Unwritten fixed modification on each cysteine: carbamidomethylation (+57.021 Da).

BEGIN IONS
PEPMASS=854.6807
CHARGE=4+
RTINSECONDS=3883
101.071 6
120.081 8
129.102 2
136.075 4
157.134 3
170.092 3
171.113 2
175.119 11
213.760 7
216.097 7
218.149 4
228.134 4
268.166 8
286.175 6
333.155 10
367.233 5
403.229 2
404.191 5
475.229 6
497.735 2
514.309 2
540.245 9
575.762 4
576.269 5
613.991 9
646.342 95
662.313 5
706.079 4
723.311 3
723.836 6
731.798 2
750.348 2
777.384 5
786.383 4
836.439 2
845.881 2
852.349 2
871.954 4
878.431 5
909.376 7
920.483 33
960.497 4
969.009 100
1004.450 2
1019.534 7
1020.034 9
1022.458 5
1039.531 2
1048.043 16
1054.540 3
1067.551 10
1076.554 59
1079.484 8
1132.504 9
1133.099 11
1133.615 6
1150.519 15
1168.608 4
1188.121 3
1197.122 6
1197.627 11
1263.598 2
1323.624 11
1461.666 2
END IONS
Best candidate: FGQAATM(+15.99)EGIGAIGGTPPAFNRPAPGAEFAPNKR with an M+1 precursor
Certainty: high
PTMs: oxidation on M7
Molecular formula: C151H232N44O45S
Explained intensity: 81%
Backbone bonds with an ion: 18 of 33
Order not fixed by the main ion series: F1-Q3, T6-M7, F20-A30, P31-K33
Peaks accounted for:
- imm Q, 101.071
- imm F, 120.081
- internal GI, 171.113
- y1+, 175.119
- internal GGT, 216.097
- internal GIG, 228.134
- b3+, 333.155
- b4+, 404.191
- b5+, 475.229
- y4+, 514.309
- y17+++, 613.991
- y18+++, 646.342
- b7+, 723.311
- y15++, 836.439
- b8+, 852.349
- y16++, 871.954
- b9+, 909.376
- y17++, 920.483
- y18-NH3++, 960.497
- y18++, 969.009
- b10-H2O+, 1004.450
- y19++, 1019.534
- y19++ 13C, 1020.034
- b10+, 1022.458
- y20-NH3++, 1039.531
- y20++, 1048.043
- y21-H2O++, 1067.551
- y21++, 1076.554
- b11+, 1079.484
- b12-H2O+, 1132.504
- y22++, 1133.099
- b12+, 1150.519
- y23++, 1168.608
- y24-H2O++, 1188.121
- y24++, 1197.122
- y24++ 13C, 1197.627
- b13+, 1263.598
- b16-NH3+, 1461.666

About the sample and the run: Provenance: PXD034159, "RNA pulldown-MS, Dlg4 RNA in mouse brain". Organism: Mus musculus. The study aims to find brain RNA-binding proteins that prefer m6A-modified RNA. Biotinylated RNA baits from a known m6A site in the Dlg4 (PSD-95) mRNA 3'-UTR, carrying m6A or unmodified A, were used for pulldowns from mouse brain lysate. Enrichment was compared against the A-RNA and no-RNA pulldowns. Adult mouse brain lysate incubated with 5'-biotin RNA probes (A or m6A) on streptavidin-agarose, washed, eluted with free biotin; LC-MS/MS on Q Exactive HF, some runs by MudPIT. Proteins were cut into peptides with trypsin. MS used: Q Exactive HF.